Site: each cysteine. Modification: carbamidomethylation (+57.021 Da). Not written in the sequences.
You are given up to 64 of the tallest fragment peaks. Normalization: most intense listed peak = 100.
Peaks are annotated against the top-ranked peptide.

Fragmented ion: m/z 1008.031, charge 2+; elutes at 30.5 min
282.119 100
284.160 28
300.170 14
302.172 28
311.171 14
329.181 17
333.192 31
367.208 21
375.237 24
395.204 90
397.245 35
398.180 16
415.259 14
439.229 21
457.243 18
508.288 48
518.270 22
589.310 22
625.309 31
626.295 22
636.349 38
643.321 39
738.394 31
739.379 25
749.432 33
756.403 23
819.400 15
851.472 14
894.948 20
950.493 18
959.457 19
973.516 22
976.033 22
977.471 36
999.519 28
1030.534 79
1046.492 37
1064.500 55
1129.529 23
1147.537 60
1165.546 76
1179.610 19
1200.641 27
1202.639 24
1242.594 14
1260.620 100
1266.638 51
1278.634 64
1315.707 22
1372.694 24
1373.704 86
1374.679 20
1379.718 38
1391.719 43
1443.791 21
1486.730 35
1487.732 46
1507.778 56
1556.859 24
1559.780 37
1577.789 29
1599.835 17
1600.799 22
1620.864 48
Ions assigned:
282.119  b3+
311.171  QLS-H2O internal
329.181  QLS internal
367.208  a4+
375.237  y3+
395.204  b4+
508.288  b5+
625.309  y11-NH3++
636.349  b6+
749.432  b7+
950.493  y8+
976.033  prec-CH4SO++
999.519  prec-NH3++
1179.610  y10+
1202.639  y11-CH4SO+
1266.638  y11+
1379.718  y12+
1507.778  y13+
1556.859  y14-CH4SO+
1620.864  y14+
ID: SGHIIQLSTQSLLM(+15.99)DSIR
Est. probability: 90%
Also possible: n/a
Modifications: oxidation on M14
Molecular formula: C85H147N25O29S
Monoisotopic mass: 2014.0517 Da
Cleavages seen: 8 of 17
Neutral mass: 2014.047 Da
Likely co-fragmented peptide: TVTIINGDGIGPEVMAATVR, charge 2, m/z 1007.53; its peaks: b3+ 302.172, y9+ 973.516, y10+ 1030.534, y12+ 1200.641, y14+ 1372.694, y15+ 1486.730

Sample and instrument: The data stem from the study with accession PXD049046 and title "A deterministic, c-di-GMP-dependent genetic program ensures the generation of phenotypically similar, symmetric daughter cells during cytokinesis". The sample was prepared from Myxococcus xanthus. Conditions of this sample: material: cells; treatment: biotin 100 µM and cephalexin 35 µg/ml; time: 4 h; medium: 1% CTT liquid medium; extract: streptavidin enrichment of biotinylated proteins, on-bead tryptic digest. Enzyme used for proteolysis: trypsin. The mass spectrometer used was Orbitrap Exploris 480, with HCD as the fragmentation method.